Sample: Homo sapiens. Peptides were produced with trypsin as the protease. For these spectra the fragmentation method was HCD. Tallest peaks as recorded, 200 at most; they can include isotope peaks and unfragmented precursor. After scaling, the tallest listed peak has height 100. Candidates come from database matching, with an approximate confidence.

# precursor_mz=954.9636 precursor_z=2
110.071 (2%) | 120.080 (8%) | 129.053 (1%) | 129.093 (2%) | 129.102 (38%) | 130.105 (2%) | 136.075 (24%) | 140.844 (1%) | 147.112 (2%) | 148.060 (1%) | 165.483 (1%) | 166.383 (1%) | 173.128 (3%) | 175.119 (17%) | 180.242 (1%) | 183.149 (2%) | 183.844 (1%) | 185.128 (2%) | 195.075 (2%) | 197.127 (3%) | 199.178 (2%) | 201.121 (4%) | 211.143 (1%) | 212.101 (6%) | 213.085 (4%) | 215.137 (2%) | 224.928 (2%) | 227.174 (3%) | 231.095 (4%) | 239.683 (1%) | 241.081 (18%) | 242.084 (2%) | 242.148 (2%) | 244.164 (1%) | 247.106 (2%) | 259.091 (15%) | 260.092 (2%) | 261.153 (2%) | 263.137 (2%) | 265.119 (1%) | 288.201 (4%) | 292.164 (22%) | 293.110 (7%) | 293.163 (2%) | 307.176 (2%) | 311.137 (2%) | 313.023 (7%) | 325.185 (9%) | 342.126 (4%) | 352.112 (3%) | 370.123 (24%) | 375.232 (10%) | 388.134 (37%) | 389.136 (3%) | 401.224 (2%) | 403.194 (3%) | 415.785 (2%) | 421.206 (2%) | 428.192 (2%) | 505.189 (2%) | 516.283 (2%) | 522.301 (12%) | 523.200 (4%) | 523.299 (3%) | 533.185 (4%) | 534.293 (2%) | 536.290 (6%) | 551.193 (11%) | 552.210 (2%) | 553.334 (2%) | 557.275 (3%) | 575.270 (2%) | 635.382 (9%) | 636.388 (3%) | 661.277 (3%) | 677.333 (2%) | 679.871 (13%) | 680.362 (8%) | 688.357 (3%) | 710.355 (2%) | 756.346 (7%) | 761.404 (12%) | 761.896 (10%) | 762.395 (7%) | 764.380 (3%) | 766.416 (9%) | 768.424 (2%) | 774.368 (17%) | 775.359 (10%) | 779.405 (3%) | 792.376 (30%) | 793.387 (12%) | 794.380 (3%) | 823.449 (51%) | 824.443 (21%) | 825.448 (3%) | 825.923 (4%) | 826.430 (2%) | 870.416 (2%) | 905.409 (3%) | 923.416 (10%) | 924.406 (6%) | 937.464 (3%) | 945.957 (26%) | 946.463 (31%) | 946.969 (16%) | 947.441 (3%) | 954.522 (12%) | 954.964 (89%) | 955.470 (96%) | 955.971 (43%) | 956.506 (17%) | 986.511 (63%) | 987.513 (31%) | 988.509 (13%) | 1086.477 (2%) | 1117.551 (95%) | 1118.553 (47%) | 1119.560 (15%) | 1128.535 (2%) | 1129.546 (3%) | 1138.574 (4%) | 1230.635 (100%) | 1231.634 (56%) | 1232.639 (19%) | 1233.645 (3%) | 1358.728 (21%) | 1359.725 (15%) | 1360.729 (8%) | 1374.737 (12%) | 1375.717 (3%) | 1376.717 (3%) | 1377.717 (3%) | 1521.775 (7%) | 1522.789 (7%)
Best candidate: EEEYKLMYGMLFSIR
ID confidence: confident, 99%
Elemental formula: C87H133N19O25S2
Calculated monoisotopic mass: 1907.9161 Da
Mass error: -1.8 ppm
Intensity explained: 78%
Taxon: Homo sapiens
Precursor neutral mass: 1907.913 Da
Identified fragments: 120.080 -> Imm-F, 136.075 -> Imm-Y, 173.128 -> int SI-CO, 175.119 -> y1, 201.121 -> int SI, 231.095 -> a2, 241.081 -> b2-H2O, 242.084 -> b2-H2O iso1, 259.091 -> b2, 260.092 -> b2 iso1, 265.119 -> int EY-CO, 288.201 -> y2, 292.164 -> int YK, 293.110 -> int EY, 370.123 -> b3-H2O, 375.232 -> y3, 388.134 -> b3, 389.136 -> b3 iso1, 403.194 -> int EYK-H2O, 421.206 -> int EYK, 522.301 -> y4, 523.200 -> a4, 533.185 -> b4-H2O, 534.293 -> int EYKL, 536.290 -> int YKLM, 551.193 -> b4, 635.382 -> y5, 636.388 -> y5 iso1, 661.277 -> b5-H2O, 679.871 -> y11(2+), 761.404 -> y12(2+), 764.380 -> a6, 774.368 -> b6-H2O, 792.376 -> b6, 823.449 -> y7, 825.923 -> y13(2+), 826.430 -> y13(2+) iso1, 905.409 -> b7-H2O, 923.416 -> b7, 945.957 -> parent-H2O(2+), 946.463 -> parent-H2O(2+) iso1, 946.969 -> parent-H2O(2+) iso2, 954.964 -> parent(2+), 955.470 -> parent(2+) iso1, 955.971 -> parent(2+) iso2, 986.511 -> y8, 987.513 -> y8 iso1, 988.509 -> y8 iso2, 1086.477 -> b8, 1117.551 -> y9, 1118.553 -> y9 iso1, 1119.560 -> y9 iso2, 1230.635 -> y10, 1231.634 -> y10 iso1, 1232.639 -> y10 iso2, 1233.645 -> y10 iso3, 1358.728 -> y11, 1359.725 -> y11 iso1, 1360.729 -> y11 iso2